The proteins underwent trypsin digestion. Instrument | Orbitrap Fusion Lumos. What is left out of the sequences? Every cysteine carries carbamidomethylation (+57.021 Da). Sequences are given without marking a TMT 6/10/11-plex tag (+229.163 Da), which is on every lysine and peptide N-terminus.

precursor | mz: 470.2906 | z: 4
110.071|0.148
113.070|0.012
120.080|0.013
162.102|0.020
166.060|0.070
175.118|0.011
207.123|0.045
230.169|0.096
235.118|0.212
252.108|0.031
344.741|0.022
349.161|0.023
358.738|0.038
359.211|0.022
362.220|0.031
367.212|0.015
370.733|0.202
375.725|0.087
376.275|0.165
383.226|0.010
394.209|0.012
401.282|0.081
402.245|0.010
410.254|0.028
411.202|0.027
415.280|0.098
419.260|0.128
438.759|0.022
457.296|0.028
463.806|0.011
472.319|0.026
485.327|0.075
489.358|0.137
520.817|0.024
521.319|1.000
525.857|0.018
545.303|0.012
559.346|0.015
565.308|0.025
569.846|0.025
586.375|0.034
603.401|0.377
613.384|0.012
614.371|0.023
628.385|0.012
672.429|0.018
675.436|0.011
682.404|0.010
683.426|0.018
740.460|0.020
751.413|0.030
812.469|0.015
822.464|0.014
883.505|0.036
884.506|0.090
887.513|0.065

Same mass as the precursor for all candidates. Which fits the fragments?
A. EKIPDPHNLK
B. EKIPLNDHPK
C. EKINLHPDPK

Which one? A, EKIPDPHNLK. b and y ions with a match: 12 for A, 5 for B and 5 for C.

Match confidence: 99%
Labelled peaks: b5(2+) 521.319, y3 603.401, internal PH 235.118, y4(2+) 370.733, y1 376.275, immonium H 110.071, y2 489.358, y5(2+) 419.260, b3(2+) 415.280, intact tag 230.169, internal PH-CO 207.123, b2(2+) 358.738, y3-NH3 586.375, y4-NH3(2+) 362.220, internal HN 252.108, b6(2+) 569.846, internal PHN 349.161, b1 359.211, y4 740.460, internal KIPD 683.426, b4(2+) 463.806